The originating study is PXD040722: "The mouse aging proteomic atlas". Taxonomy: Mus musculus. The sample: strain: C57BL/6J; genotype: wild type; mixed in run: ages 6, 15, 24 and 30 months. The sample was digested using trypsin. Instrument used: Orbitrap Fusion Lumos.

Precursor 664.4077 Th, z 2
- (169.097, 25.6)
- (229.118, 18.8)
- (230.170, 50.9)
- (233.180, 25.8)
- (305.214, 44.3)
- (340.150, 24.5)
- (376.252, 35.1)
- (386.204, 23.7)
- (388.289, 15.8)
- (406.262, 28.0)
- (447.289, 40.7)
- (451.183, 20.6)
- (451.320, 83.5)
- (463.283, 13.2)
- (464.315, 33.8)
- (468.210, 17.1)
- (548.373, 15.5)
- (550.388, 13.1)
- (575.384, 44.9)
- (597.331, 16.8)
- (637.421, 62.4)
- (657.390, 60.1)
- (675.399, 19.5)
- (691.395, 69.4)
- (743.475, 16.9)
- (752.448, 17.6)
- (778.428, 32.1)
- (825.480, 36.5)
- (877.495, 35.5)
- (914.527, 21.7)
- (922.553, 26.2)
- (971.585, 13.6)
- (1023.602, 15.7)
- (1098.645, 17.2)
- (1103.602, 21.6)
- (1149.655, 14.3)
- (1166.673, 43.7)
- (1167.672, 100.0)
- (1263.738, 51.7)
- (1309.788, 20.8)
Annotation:
- 451.320: y1 +K[TMTpro]
- 550.388: y2 +V
- 637.421: y3 +S
- 752.448: y4 +D
- 922.553: y6 +GL
- 406.262: b1 +[TMTpro]-T
- 463.283: b2 +G
- 691.395: b4 +LD
- 778.428: b5 +S
- 877.495: b6 +V
- 548.373: a3
- 305.214: cleaved tag
Assignment: [TMTpro]-TGLDSVK[TMTpro]
Estimated probability: 99%
Not ruled out: none close
Modifications: a TMTpro tag on the N-terminus and a TMTpro tag on K7
Elemental formula: C46[13C]14H104N10[15N]4O18
Calculated mass: 1326.8004 Da
Matched intensity: 34%
Bonds covered: 6 of 6
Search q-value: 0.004
Protein match: Ryanodine receptor 2 (Ryr2, E9Q401)
Protein's organism: Mus musculus
Precursor neutral mass: 1326.801 Da
Stretches of unproven order: none